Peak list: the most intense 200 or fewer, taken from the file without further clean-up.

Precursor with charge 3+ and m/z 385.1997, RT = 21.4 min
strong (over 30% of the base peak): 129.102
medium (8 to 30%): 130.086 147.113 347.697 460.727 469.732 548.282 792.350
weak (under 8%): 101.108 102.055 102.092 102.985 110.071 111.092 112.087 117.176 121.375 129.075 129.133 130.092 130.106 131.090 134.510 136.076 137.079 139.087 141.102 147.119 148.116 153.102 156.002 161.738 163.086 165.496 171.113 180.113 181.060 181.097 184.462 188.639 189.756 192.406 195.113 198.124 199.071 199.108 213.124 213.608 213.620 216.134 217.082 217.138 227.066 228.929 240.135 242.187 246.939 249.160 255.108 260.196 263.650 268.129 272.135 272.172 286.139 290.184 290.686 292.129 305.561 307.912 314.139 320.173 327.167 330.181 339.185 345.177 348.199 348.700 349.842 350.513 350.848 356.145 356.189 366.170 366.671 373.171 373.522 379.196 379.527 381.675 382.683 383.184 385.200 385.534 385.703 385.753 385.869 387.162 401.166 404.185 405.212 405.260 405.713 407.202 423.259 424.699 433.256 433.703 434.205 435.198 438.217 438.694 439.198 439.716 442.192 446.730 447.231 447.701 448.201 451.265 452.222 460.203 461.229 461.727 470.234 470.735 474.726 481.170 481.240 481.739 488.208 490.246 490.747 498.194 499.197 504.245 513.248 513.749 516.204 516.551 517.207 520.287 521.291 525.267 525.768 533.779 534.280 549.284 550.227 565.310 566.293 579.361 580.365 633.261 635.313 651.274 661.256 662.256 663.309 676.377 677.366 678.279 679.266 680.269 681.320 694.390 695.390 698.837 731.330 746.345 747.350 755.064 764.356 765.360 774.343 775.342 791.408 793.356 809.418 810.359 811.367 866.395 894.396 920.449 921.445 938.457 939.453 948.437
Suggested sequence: SKEDDRYLK
Match confidence: 99%
Chemical formula: C49H80N14O18
Calculated monoisotopic mass: 1152.5775 Da
Precursor mass error: -0.2 ppm
Matched intensity: 68%
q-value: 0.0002
Species: Mus musculus
Measured neutral mass: 1152.577 Da
Residues the ladder does not order: none
Matched peaks: 101.108 -> imm K, 102.055 -> imm E, 112.087 -> imm R-NH3, 129.102 -> y1-H2O, 130.086 -> y1-NH3, 131.090 -> y1-NH3 iso1, 136.076 -> imm Y, 137.079 -> imm Y iso1, 147.113 -> y1, 148.116 -> y1 iso1, 198.124 -> b2-H2O, 199.108 -> b2-NH3, 216.134 -> b2, 217.138 -> b2 iso1, 242.187 -> y2-H2O, 260.196 -> y2, 272.135 -> internal DR, 290.184 -> y4²⁺, 290.686 -> y4²⁺ iso1, 320.173 -> internal RY, 327.167 -> b3-H2O, 339.185 -> y5-NH3²⁺, 345.177 -> b3, 347.697 -> y5²⁺, 348.199 -> y5²⁺ iso1, 348.700 -> y5²⁺ iso2, 356.189 -> y8³⁺, 366.170 -> b6²⁺, 366.671 -> b6²⁺ iso1, 373.171 -> internal KED, 379.196 -> precursor-H2O³⁺, 379.527 -> precursor-NH3³⁺, 385.200 -> precursor³⁺, 385.534 -> precursor³⁺ iso1, 385.869 -> precursor³⁺ iso2, 387.162 -> internal DDR, 405.212 -> y6²⁺, 405.713 -> y6²⁺ iso1, 423.259 -> y3, 433.256 -> internal RYL, 435.198 -> internal DRY, 438.694 -> b7-H2O²⁺, 442.192 -> b4-H2O, 447.701 -> b7²⁺, 448.201 -> b7²⁺ iso1, 460.203 -> b4, 460.727 -> y7-H2O²⁺, 461.229 -> y7-H2O²⁺ iso1, 461.727 -> y7-H2O²⁺ iso2, 469.732 -> y7²⁺, 470.234 -> y7²⁺ iso1, 470.735 -> y7²⁺ iso2, 504.245 -> b8²⁺, 516.204 -> internal EDDR, 517.207 -> internal EDDR iso1, 525.267 -> y8-NH3²⁺, 525.768 -> y8-NH3²⁺ iso1, 533.779 -> y8²⁺, 534.280 -> y8²⁺ iso1, 548.282 -> internal DRYL, 549.284 -> internal DRYL iso1, 550.227 -> internal DDRY, 579.361 -> y4, 580.365 -> y4 iso1, 676.377 -> y5-H2O, 677.366 -> y5-NH3, 694.390 -> y5, 695.390 -> y5 iso1, 731.330 -> b6, 791.408 -> y6-H2O, 809.418 -> y6, 866.395 -> a7, 894.396 -> b7, 920.449 -> y7-H2O, 921.445 -> y7-H2O iso1, 938.457 -> y7, 939.453 -> y7 iso1

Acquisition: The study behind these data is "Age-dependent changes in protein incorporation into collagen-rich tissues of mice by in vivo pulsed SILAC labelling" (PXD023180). Origin (species): Mus musculus. Experimental condition: treatment: pulsed SILAC heavy lysine diet. Digested with trypsin. Precursor fragmentation: HCD.